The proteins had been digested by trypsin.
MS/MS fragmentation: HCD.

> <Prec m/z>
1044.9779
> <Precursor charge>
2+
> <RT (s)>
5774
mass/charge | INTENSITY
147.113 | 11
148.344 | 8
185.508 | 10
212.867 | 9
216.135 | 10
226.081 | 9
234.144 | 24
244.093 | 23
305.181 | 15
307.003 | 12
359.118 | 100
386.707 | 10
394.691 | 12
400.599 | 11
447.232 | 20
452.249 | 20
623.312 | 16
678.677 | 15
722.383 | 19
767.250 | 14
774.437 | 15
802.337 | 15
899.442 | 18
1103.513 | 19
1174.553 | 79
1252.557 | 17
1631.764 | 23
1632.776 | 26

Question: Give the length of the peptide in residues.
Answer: 19 residues in total.

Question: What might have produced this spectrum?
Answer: DQDVTDQIAHEDVGNFASK, near certain

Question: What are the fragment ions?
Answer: y1 147.113; y2-18 216.135; b2-18 226.081; y2 234.144; b2 244.093; y3 305.181; b3 359.118; y4 452.249; y6 623.312; y7 722.383; y10 1103.513; y11 1174.553; y15 1631.764; y15 isotope 1632.776

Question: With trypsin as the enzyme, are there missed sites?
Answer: Zero.

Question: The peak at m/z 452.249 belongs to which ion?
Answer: The peak at m/z 452.249 is the ion y4, which here means the last 4 residues (FASK), charge 1+.